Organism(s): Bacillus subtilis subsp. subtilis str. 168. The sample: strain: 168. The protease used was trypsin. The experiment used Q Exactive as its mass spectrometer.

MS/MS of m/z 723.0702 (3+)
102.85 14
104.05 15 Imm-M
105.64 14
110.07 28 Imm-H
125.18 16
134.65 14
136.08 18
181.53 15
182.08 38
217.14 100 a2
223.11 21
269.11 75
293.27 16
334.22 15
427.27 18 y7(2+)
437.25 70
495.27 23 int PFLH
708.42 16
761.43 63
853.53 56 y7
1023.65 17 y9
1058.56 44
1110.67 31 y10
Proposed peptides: {"MIQIENQTVSGIPFLHIVK": "60%", "other": "40%"}